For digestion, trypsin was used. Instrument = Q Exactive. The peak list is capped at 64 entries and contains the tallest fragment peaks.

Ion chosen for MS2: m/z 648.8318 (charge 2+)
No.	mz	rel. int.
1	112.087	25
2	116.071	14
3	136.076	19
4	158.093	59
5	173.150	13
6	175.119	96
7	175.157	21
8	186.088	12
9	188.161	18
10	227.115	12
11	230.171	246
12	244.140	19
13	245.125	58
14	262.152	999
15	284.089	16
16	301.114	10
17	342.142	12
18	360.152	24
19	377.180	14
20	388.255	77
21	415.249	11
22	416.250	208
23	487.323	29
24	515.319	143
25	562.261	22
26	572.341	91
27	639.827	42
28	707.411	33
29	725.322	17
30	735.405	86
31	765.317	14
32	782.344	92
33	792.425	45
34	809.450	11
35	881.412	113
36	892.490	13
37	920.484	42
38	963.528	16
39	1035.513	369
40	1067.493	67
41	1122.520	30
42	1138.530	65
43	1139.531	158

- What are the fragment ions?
  112.087 [Imm-R-NH3], 136.076 [Imm-Y], 158.093 [y1-NH3], 175.119 [y1], 186.088 [int. GQ], 230.171 [intact tag], 244.140 [y2-H2O], 245.125 [y2-NH3], 262.152 [y2], 301.114 [int. GQD], 360.152 [y3-NH3], 377.180 [y3], 388.255 [a1], 416.250 [b1], 487.323 [a2], 515.319 [b2], 562.261 [y5], 572.341 [b3], 639.827 [prec-H2O^2], 707.411 [a4], 725.322 [y6], 735.405 [b4], 765.317 [y7-NH3], 782.344 [y7], 792.425 [b5], 881.412 [y8], 892.490 [a6], 920.484 [b6], 1035.513 [b7]

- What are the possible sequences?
  [TMT6plex]-WVGYGQDSR
Match confidence: 0.99

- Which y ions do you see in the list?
  y1, y2, y3, y5, y6, y7 and y8.

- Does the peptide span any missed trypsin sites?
  No, none.

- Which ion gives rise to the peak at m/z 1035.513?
  That peak, m/z 1035.513, is b7: the first 7 residues (WVGYGQD), charge 1+.

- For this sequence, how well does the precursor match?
  Compared with the calculated m/z (648.8303), the error amounts to +2.2 ppm.